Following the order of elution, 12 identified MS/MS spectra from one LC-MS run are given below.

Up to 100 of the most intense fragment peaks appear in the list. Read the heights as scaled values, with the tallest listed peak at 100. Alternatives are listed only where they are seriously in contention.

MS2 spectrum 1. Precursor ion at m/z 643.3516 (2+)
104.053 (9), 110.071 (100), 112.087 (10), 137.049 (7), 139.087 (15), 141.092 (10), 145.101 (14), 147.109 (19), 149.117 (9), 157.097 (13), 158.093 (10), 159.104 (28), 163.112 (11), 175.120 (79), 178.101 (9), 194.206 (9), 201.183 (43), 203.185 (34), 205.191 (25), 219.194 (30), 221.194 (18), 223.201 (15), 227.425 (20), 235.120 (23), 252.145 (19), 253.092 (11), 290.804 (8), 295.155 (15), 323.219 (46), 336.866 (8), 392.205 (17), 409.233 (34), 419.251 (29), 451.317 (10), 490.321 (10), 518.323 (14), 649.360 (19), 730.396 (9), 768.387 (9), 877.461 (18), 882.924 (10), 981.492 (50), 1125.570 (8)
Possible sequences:
* (+304.21)-NVMVEPHR	very likely, 90%
Mods: an iTRAQ 8-plex tag on the N-terminus; Precursor mass error: -2.3 ppm
Assigned peaks:
104.053  imm(M)
110.071  imm(H)
112.087  imm(R-NH3)
158.093  y1-NH3
175.120  y1
235.120  int. PH
295.155  y2-NH3
392.205  y3-NH3
409.233  y3
419.251  b1
490.321  a2
518.323  b2
649.360  b3
768.387  y6
877.461  b5

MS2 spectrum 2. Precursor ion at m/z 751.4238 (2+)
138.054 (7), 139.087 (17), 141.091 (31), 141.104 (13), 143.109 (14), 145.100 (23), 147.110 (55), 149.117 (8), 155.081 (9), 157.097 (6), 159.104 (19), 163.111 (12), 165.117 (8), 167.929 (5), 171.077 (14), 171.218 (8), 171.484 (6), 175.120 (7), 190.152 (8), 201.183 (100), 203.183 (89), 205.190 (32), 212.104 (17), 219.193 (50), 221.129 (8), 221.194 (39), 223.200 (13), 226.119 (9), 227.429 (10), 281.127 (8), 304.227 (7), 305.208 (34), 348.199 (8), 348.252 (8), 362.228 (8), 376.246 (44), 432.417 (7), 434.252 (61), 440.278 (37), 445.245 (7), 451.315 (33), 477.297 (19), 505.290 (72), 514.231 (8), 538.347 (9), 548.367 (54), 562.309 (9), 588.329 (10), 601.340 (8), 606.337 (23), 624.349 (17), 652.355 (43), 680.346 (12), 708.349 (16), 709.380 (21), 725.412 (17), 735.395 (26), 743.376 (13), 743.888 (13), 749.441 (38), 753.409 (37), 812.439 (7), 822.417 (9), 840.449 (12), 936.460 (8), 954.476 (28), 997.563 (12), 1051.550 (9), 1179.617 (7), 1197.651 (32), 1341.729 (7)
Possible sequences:
* (+304.21)-EATFSNPK(+304.21)	near certain, 99%
Mods: an iTRAQ 8-plex tag on the N-terminus and an iTRAQ 8-plex tag on K8; Precursor mass error: -4.5 ppm
Assigned peaks:
305.208  tag ion
434.252  b1
451.315  y1
477.297  a2
505.290  b2
548.367  y2
588.329  b3-H2O
606.337  b3
725.412  a4
735.395  b4-H2O
749.441  y4
753.409  b4
822.417  b5-H2O
936.460  b6-H2O
954.476  b6
997.563  y6

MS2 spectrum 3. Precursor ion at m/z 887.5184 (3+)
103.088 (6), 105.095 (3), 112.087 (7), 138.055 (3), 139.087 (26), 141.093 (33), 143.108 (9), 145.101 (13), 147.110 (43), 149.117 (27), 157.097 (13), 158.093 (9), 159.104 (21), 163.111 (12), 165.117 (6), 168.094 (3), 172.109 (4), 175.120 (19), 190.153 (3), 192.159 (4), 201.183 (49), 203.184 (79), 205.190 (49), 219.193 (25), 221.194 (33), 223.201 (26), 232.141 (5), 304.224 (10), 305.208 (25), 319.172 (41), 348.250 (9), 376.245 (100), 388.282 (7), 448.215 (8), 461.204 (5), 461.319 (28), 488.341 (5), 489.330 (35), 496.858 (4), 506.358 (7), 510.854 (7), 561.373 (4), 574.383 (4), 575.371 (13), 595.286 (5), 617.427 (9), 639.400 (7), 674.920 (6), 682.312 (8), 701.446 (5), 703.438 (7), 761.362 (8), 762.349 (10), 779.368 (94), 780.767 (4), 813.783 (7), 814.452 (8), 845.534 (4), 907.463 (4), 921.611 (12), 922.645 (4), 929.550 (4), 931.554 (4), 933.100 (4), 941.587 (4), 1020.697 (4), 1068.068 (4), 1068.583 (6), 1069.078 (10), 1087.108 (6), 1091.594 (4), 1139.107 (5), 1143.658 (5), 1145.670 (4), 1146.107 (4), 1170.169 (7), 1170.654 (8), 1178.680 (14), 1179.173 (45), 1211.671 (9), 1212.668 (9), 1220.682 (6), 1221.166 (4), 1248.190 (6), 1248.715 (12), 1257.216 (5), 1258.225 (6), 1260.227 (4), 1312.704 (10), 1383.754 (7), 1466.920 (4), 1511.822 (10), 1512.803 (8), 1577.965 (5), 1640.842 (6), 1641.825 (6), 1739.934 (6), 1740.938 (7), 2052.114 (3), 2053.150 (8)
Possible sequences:
* (+304.21)-AIK(+304.21)VEQATK(+304.21)PSFESGR	near certain, 99%
Mods: an iTRAQ 8-plex tag on the N-terminus, an iTRAQ 8-plex tag on K3 and an iTRAQ 8-plex tag on K9; Precursor mass error: -3.4 ppm
Assigned peaks:
112.087  imm(R-NH3)
158.093  y1-NH3
175.120  y1
232.141  y2
319.172  y3
348.250  a1
376.245  b1
448.215  y4
461.204  int. PSFE
461.319  b3²⁺
489.330  b2
510.854  b4²⁺
575.371  b5²⁺
595.286  y5
639.400  b6²⁺
674.920  b7²⁺
682.312  y6
761.362  y7-H2O
762.349  y7-NH3
779.368  y7
933.100  b9-NH3²⁺
941.587  b9²⁺
1020.697  b4
1211.671  y8
1212.668  y8+i
1312.704  y9
1383.754  y10
1511.822  y11
1640.842  y12
1739.934  y13
1740.938  y13+i

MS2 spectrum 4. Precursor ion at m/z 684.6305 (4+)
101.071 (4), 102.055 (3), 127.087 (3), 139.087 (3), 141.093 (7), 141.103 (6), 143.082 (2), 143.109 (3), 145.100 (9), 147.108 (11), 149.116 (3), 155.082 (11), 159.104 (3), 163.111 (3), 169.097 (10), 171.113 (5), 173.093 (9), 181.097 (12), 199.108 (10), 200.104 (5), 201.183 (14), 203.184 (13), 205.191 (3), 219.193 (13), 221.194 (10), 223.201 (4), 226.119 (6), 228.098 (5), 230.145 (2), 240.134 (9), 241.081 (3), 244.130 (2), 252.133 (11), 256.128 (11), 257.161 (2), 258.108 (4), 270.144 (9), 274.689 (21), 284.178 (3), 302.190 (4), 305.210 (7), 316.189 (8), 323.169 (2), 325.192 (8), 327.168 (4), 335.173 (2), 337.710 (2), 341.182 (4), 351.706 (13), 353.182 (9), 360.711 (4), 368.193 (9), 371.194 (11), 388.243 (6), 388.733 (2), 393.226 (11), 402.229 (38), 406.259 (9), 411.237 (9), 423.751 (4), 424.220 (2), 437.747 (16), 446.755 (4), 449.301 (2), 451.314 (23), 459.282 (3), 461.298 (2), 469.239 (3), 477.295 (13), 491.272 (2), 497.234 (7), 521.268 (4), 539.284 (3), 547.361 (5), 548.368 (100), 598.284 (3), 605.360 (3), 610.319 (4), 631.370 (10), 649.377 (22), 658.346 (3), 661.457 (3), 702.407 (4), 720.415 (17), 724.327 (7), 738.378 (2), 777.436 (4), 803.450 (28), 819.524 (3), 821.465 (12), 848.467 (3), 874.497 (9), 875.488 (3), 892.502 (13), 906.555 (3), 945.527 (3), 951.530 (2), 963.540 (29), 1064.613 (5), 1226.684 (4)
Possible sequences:
* (+304.21)-TAATATAAPTATPAAQESGTIPK(+304.21)	near certain, 99%
Mods: an iTRAQ 8-plex tag on the N-terminus and an iTRAQ 8-plex tag on K23; Precursor mass error: -1.2 ppm
Assigned peaks:
101.071  imm(Q)
102.055  imm(E)
226.119  int. AAT-H2O
240.134  int. AAP
244.130  int. AAT
252.133  int. APT-H2O
270.144  int. APT
274.689  y2²⁺
305.210  tag ion
341.182  int. TAAP
368.193  int. PAAQ
371.194  int. PTAT
406.259  b1
449.301  a2
451.314  y1
459.282  b2-H2O
477.295  b2
497.234  int. PAAQE
539.284  int. PTATPA
548.368  y2
631.370  b4-H2O
649.377  b4
661.457  y3
702.407  b5-H2O
720.415  b5
803.450  b6-H2O
819.524  y5
821.465  b6
874.497  b7-H2O
892.502  b7
906.555  y6
945.527  b8-H2O
963.540  b8

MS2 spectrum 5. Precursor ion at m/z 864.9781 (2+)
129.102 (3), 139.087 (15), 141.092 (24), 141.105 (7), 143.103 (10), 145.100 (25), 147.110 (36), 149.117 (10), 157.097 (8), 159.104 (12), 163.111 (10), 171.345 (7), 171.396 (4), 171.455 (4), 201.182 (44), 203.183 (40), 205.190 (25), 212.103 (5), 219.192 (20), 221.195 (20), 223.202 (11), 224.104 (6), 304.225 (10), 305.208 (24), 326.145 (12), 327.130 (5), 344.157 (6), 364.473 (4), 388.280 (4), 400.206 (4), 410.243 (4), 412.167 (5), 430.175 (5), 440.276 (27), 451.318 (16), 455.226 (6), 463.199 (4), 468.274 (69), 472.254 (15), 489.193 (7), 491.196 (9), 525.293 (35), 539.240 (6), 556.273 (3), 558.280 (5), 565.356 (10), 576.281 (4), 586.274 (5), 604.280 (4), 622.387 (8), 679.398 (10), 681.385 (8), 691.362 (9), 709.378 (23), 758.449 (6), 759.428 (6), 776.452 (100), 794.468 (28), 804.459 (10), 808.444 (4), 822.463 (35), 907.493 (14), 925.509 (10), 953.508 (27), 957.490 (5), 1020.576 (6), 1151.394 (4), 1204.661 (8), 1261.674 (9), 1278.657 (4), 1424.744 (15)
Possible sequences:
* (+304.21)-YGPSLMPGGNK(+304.21)	near certain, 99%
Mods: an iTRAQ 8-plex tag on the N-terminus and an iTRAQ 8-plex tag on K11; Precursor mass error: -4.3 ppm
Assigned peaks:
212.103  int. PGG
326.145  int. PGGN
440.276  a1
451.318  y1
468.274  b1
525.293  b2
565.356  y2
622.387  y3
679.398  y4
681.385  a4
691.362  b4-H2O
709.378  b4
759.428  y5-NH3
776.452  y5
794.468  a5
804.459  b5-H2O
822.463  b5
907.493  y6
925.509  a6
953.508  b6
1020.576  y7
1204.661  y9
1261.674  y10
1278.657  b10

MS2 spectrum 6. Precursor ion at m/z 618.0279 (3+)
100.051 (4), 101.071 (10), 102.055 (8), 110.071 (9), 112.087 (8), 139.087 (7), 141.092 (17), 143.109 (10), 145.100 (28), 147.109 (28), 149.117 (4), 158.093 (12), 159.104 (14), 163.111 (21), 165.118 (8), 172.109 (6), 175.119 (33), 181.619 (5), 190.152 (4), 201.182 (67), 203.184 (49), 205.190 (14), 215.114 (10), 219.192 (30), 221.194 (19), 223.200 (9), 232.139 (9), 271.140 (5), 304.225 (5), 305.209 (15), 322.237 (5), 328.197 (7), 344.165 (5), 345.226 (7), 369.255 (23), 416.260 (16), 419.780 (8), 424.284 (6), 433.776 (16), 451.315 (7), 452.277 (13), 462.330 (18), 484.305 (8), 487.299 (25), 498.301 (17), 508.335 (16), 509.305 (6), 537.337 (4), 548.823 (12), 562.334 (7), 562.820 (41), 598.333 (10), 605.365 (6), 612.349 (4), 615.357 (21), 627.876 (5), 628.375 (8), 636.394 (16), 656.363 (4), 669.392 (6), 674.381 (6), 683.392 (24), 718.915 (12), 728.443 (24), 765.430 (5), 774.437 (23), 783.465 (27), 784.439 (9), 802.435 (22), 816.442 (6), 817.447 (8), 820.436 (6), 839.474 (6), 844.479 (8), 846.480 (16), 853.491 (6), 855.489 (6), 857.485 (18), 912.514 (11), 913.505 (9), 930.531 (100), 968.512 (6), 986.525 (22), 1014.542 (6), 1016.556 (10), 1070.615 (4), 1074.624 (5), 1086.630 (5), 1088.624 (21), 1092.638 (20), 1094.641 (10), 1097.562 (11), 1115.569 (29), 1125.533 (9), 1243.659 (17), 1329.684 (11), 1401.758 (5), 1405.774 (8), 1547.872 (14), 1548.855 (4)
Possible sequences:
* (+304.21)-K(+304.21)EEELQAALGR	near certain, 99%
Mods: an iTRAQ 8-plex tag on the N-terminus and an iTRAQ 8-plex tag on K1; Precursor mass error: -3.1 ppm
Assigned peaks:
101.071  imm(Q)
102.055  imm(E)
112.087  imm(R-NH3)
158.093  y1-NH3
175.119  y1
215.114  y2-NH3
232.139  y2
271.140  int. QAA
328.197  y3-NH3
345.226  y3
369.255  b1²⁺
416.260  y4
433.776  b2²⁺
487.299  y5
498.301  b3²⁺
562.820  b4²⁺
598.333  y6-NH3
612.349  p-NH3³⁺
615.357  y6
674.381  b6-H2O²⁺
683.392  b6²⁺
718.915  b7²⁺
728.443  y7
839.474  b10²⁺
857.485  y8
968.512  y9-H2O
986.525  y9
1097.562  y10-H2O
1115.569  y10

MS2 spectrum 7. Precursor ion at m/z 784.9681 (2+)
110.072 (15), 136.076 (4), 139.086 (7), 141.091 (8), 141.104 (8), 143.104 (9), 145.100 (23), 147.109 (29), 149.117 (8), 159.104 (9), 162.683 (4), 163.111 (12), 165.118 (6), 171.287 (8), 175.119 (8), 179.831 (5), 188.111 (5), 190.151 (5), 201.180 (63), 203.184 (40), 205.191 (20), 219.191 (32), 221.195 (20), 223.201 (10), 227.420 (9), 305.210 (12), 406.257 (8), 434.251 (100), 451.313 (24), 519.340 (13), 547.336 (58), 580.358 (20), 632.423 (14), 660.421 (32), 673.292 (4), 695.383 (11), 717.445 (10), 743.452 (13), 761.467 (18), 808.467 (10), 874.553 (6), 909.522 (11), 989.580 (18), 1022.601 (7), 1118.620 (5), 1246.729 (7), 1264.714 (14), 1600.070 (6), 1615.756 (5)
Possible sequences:
* (+304.21)-ELLTLDEK(+304.21)	near certain, 99%
Mods: an iTRAQ 8-plex tag on the N-terminus and an iTRAQ 8-plex tag on K8; Precursor mass error: -4.2 ppm
Assigned peaks:
305.210  tag ion
406.257  a1
434.251  b1
451.313  y1
519.340  a2
547.336  b2
580.358  y2
632.423  a3
660.421  b3
695.383  y3
743.452  b4-H2O
761.467  b4
808.467  y4
874.553  b5
909.522  y5
989.580  b6
1022.601  y6
1118.620  b7

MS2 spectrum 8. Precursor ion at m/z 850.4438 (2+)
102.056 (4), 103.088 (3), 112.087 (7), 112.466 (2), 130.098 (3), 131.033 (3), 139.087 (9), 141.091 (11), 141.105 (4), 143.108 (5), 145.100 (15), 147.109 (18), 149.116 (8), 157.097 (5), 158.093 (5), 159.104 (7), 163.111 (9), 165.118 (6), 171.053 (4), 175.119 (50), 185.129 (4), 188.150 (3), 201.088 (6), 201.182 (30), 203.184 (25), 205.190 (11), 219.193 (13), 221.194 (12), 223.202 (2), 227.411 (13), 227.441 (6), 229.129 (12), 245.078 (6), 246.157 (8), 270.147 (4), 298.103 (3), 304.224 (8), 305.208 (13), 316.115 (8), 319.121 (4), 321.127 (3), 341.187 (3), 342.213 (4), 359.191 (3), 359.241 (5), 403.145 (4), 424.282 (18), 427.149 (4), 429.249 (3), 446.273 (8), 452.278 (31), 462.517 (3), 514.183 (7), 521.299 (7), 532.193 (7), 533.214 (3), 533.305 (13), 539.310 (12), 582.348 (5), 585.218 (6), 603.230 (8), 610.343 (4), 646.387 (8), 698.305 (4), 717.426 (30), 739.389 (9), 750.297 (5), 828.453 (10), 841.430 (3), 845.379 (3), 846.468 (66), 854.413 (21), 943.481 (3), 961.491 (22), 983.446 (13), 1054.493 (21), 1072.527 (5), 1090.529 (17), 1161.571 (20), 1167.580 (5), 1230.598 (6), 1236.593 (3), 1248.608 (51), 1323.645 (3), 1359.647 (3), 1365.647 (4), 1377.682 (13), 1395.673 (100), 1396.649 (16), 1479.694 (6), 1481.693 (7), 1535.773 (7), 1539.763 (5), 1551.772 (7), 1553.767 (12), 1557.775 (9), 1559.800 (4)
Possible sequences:
* (+304.21)-FSAEDEALSSIAR	near certain, 99%
Mods: an iTRAQ 8-plex tag on the N-terminus; Precursor mass error: -0.1 ppm
Assigned peaks:
102.056  imm(E)
112.087  imm(R-NH3)
158.093  y1-NH3
175.119  y1
185.129  int. AL
201.088  int. AE
229.129  y2-NH3
245.078  int. ED
246.157  y2
298.103  int. AED-H2O
316.115  int. AED
342.213  y3-NH3
359.191  int. ALSS
359.241  y3
403.145  int. SAED
424.282  a1
429.249  y4-NH3
446.273  y4
452.278  b1
521.299  b2-H2O
533.305  y5
539.310  b2
582.348  a3
610.343  b3
646.387  y6
717.426  y7
739.389  b4
828.453  y8-H2O
841.430  p-H2O²⁺
846.468  y8
854.413  b5
943.481  y9-H2O
961.491  y9
983.446  b6
1054.493  b7
1072.527  y10-H2O
1090.529  y10
1161.571  y11
1167.580  b8
1230.598  y12-H2O
1236.593  b9-H2O
1248.608  y12
1323.645  b10-H2O

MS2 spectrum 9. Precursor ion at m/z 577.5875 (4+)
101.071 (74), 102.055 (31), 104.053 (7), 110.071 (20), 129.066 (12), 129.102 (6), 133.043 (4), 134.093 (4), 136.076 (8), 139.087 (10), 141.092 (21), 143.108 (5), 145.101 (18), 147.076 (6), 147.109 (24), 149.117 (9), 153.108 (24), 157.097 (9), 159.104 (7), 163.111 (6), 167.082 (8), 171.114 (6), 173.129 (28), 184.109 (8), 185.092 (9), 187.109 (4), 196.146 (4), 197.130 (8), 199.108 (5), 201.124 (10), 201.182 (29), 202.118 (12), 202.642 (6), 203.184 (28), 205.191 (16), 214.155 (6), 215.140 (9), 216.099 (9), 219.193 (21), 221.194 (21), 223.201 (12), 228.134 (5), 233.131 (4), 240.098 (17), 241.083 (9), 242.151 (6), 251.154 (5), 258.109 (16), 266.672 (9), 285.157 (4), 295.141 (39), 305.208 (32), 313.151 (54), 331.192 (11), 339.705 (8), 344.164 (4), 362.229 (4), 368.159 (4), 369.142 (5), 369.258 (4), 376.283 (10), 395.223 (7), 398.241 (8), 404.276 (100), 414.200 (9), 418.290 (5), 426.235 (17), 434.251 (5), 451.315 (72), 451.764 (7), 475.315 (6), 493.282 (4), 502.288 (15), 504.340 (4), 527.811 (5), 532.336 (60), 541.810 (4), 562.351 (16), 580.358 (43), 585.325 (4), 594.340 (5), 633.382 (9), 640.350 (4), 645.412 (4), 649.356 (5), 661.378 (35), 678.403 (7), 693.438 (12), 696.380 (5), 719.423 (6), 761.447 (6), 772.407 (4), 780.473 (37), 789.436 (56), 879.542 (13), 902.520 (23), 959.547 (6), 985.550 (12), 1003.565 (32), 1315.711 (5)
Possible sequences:
* (+304.21)-VQEQLTPSQIVSLEK(+304.21)	near certain, 99%
Mods: an iTRAQ 8-plex tag on the N-terminus and an iTRAQ 8-plex tag on K15; Precursor mass error: -4.2 ppm
Assigned peaks:
101.071  imm(Q)
102.055  imm(E)
295.141  int. PSQ-H2O
305.208  tag ion
313.151  int. PSQ
376.283  a1
404.276  b1
426.235  int. PSQI
451.315  y1
504.340  a2
532.336  b2
562.351  y2-H2O
580.358  y2
633.382  a3
661.378  b3
693.438  y3
772.407  b4-NH3
780.473  y4
789.436  b4
879.542  y5
902.520  b5
985.550  b6-H2O
1003.565  b6
1315.711  b9

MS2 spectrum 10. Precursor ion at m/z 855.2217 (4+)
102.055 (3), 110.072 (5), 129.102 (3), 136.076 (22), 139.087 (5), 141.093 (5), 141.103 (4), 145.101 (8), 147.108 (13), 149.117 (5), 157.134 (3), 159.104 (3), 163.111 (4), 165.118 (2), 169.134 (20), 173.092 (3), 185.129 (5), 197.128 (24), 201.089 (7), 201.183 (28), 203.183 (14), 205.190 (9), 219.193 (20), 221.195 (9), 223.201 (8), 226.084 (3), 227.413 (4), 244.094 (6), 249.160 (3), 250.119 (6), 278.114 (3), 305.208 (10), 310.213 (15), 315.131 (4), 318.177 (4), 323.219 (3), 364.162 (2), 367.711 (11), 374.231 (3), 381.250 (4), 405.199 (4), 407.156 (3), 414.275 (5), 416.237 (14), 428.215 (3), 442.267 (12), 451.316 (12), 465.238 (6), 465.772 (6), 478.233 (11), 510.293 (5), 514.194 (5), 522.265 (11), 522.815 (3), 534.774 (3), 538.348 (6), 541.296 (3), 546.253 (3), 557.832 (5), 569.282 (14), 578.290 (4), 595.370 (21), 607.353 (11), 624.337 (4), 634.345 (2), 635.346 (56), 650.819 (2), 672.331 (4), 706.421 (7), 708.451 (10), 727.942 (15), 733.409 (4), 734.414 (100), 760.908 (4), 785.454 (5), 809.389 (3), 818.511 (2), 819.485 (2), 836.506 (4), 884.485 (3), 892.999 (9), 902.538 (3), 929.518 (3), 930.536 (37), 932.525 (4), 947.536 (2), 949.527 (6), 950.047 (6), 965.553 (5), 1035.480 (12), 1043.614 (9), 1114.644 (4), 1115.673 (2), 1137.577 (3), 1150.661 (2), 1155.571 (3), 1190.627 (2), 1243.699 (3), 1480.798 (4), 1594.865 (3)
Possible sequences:
* (+304.21)-C(+57.02)GLVPVLAENYLSQDGK(+304.21)EQLGSK(+304.21)	near certain, 99%
Mods: an iTRAQ 8-plex tag on the N-terminus, carbamidomethylation on C1, an iTRAQ 8-plex tag on K17 and an iTRAQ 8-plex tag on K23; Precursor mass error: -4.8 ppm
Assigned peaks:
102.055  imm(E)
136.076  imm(Y)
157.134  int. LA-CO
169.134  int. VP-CO
185.129  int. LA
197.128  int. VP
244.094  int. EN
250.119  int. NY-CO
278.114  int. NY
310.213  int. LVP
315.131  int. AEN
381.250  int. PVLA
407.156  int. ENY
428.215  int. LAEN
451.316  y1
465.238  b1
510.293  int. PVLAE
522.265  b2
538.348  y2
595.370  y3
607.353  a3
624.337  int. PVLAEN
635.346  b3
706.421  a4
708.451  y4
727.942  y8²⁺
733.409  int. QDGK(+304.21)
734.414  b4
785.454  y9²⁺
819.485  y5-NH3
836.506  y5
884.485  y11-NH3²⁺
892.999  y11²⁺
902.538  a6
930.536  b6
947.536  y6-H2O
965.553  y6
1043.614  b7
1114.644  b8
1243.699  b9

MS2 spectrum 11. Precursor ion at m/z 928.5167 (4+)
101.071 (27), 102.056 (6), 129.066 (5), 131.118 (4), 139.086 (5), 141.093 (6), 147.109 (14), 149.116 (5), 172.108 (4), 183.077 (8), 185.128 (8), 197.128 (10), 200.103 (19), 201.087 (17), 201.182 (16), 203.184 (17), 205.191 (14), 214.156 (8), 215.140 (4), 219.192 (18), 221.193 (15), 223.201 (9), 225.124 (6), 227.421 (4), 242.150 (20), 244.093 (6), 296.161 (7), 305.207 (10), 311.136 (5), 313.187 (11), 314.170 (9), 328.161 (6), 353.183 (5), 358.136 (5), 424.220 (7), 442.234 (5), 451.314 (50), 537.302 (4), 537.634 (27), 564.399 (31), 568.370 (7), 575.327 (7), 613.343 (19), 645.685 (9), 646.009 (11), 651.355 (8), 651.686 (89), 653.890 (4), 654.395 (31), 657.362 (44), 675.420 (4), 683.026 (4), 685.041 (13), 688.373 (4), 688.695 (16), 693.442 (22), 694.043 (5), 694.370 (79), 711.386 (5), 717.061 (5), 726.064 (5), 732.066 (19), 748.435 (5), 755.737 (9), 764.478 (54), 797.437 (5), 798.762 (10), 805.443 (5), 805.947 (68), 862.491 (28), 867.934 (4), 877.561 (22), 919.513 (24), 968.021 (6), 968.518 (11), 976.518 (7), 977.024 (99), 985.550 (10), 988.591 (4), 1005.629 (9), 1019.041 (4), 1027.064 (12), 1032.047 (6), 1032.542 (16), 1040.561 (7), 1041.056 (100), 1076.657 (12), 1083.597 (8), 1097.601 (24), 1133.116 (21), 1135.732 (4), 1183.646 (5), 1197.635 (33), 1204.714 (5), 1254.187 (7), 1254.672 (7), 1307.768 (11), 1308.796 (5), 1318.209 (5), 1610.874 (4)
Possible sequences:
* (+304.21)-RK(+304.21)LEGDSTDLNDQIAELQAQIAELK(+304.21)	near certain, 99%
Mods: an iTRAQ 8-plex tag on the N-terminus, an iTRAQ 8-plex tag on K2 and an iTRAQ 8-plex tag on K25; Precursor mass error: -6.5 ppm
Assigned peaks:
101.071  imm(Q)
102.056  imm(E)
172.108  int. QA-CO
183.077  int. AE-H2O
185.128  int. IA
200.103  int. QA
201.087  int. AE
214.156  int. QI-CO
242.150  int. QI
244.093  int. DQ
296.161  int. IAE-H2O
313.187  int. QIA
314.170  int. IAE
328.161  int. QAQ
358.136  int. NDQ
451.314  y1
537.634  b9³⁺
564.399  y2
568.370  b4²⁺
575.327  b10³⁺
613.343  b11³⁺
651.686  b12³⁺
654.395  b6²⁺
693.442  y3
694.370  b13³⁺
732.066  b14³⁺
748.435  b8²⁺
764.478  y4
797.437  b9-NH3²⁺
798.762  b16³⁺
805.947  b9²⁺
862.491  b10²⁺
877.561  y5
919.513  b11²⁺
968.021  b12-H2O²⁺
968.518  b12-NH3²⁺
977.024  b12²⁺
985.550  y15-H2O²⁺
988.591  y6-NH3
1005.629  y6
1032.047  b13-H2O²⁺
1032.542  b13-NH3²⁺
1041.056  b13²⁺
1076.657  y7
1097.601  b14²⁺
1133.116  b15²⁺
1135.732  b4
1197.635  b16²⁺
1204.714  y8
1254.187  b17²⁺
1318.209  b18²⁺

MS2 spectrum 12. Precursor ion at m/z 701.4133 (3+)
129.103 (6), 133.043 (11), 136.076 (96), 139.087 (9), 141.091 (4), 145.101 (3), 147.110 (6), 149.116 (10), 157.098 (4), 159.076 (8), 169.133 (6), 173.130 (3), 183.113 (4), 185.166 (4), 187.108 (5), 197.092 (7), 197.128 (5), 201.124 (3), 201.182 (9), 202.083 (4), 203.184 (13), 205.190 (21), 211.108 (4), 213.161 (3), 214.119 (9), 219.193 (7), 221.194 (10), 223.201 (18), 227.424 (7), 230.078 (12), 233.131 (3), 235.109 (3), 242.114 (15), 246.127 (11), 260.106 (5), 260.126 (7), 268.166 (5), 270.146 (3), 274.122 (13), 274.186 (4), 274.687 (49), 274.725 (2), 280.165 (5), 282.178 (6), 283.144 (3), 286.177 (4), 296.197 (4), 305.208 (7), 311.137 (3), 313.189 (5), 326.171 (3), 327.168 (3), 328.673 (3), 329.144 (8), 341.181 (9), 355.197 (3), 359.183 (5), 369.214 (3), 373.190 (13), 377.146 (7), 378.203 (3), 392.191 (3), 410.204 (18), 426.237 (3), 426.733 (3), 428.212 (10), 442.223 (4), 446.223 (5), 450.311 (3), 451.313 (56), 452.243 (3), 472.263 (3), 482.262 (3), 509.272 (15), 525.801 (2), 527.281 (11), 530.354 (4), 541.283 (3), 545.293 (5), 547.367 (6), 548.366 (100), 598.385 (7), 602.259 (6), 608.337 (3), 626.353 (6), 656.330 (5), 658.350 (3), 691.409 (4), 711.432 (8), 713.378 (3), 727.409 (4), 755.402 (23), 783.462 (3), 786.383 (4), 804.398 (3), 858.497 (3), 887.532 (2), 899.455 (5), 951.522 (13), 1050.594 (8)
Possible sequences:
* (+304.21)-M(+15.99)FGVPVVVAVNAFK(+304.21)	very likely, 90%
Mods: an iTRAQ 8-plex tag on the N-terminus, oxidation on M1 and an iTRAQ 8-plex tag on K14; Precursor mass error: -1.8 ppm
Assigned peaks:
451.313  y1
452.243  b1
598.385  y2
656.330  b3
691.409  b4-CH4SO
727.409  a4
755.402  b4
783.462  y4
951.522  b6
1050.594  b7

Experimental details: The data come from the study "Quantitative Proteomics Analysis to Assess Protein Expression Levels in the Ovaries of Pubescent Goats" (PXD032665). Sample organism: Capra hircus. Sample details: strain: Anhui white goat; material: ovary; itraq mix: prepubertal and pubertal ovaries. The proteins were cleaved with trypsin. For these measurements the instrument was Q Exactive HF.